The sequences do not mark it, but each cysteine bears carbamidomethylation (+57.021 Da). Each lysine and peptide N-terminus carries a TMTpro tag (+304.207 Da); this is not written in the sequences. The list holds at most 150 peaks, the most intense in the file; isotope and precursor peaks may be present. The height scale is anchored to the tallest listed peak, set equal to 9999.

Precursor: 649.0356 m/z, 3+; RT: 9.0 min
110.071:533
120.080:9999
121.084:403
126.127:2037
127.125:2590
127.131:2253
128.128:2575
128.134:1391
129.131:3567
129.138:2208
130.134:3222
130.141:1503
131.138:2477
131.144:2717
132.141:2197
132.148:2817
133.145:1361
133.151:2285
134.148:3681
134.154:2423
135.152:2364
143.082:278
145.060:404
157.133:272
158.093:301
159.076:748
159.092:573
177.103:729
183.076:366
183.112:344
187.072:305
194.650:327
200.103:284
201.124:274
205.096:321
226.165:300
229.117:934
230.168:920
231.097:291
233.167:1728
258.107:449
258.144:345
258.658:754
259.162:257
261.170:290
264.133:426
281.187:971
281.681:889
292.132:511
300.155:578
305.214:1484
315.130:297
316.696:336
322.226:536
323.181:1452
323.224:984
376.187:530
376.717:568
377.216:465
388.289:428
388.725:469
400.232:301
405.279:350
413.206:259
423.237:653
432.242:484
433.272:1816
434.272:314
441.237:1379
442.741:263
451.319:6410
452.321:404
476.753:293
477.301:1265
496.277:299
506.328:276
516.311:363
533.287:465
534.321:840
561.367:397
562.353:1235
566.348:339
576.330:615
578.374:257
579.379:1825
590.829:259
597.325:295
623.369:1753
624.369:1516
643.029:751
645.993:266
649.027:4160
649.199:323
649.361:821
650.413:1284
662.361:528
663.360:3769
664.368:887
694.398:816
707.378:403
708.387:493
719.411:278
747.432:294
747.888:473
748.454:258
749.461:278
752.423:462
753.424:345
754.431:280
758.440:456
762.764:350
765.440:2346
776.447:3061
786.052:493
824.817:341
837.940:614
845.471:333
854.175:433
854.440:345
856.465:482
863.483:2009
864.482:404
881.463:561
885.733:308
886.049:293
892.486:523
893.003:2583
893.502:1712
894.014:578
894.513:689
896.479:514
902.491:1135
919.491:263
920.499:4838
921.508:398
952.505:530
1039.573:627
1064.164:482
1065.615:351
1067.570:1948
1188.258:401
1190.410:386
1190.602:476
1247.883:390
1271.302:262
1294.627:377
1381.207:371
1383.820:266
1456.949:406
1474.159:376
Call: QTELSGFLDAQK, 99%
Modified residues: only the fixed ones
Calculated monoisotopic mass: 1944.0813 Da
Error: +1.9 ppm
Bonds covered: 10 of 11
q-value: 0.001
Taxon: Homo sapiens
Observed mass: 1944.085 Da
Cleavage: one end was not made by the enzyme
Residues the ladder does not order: D9-A10
Fragment annotation: 120.080 imm(F), 121.084 imm(F) M+1, 126.127 reporter, 127.125 reporter, 127.131 reporter, 128.128 reporter, 128.134 reporter, 129.131 reporter, 129.138 reporter, 130.134 reporter, 130.141 reporter, 131.138 reporter, 131.144 reporter, 132.141 reporter, 132.148 reporter, 133.145 reporter, 133.151 reporter, 134.148 reporter, 134.154 reporter, 135.152 reporter, 145.060 internal SG, 159.076 internal DA-CO, 177.103 internal GF-CO, 183.112 internal LS-H2O, 187.072 internal DA, 200.103 internal AQ, 201.124 internal LS, 205.096 internal GF, 226.165 y1++, 229.117 internal LD, 231.097 internal TE, 258.144 internal LSG, 281.681 y2-NH3++, 292.132 internal SGF, 300.155 internal LDA, 305.214 intact tag, 315.130 internal DAQ, 376.187 internal FLD, 405.279 a1, 433.272 b1, 434.272 b1 M+1, 451.319 y1, 452.321 y1 M+1, 506.328 a2, 516.311 b2-H2O, 534.321 b2, 561.367 y2-H2O, 562.353 y2-NH3, 579.379 y2, 643.029 precursor-H2O+++, 663.360 b3, 664.368 b3 M+1, 747.432 y4-H2O, 748.454 a4, 758.440 b4-H2O, 765.440 y4, 776.447 b4, 845.471 b5-H2O, 863.483 b5, 864.482 b5 M+1, 902.491 b6-H2O, 920.499 b6, 921.508 b6 M+1, 1039.573 a7, 1067.570 b7

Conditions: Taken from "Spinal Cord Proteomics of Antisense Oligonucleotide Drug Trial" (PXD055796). The biological source of the sample is Homo sapiens. Recorded for this sample: run type: fraction series; material: spinal cord tissue; extract: high-pH reversed-phase peptide fraction; fraction: 86. enzyme=trypsin. Note that the data were acquired on Orbitrap Astral with HCD fragmentation.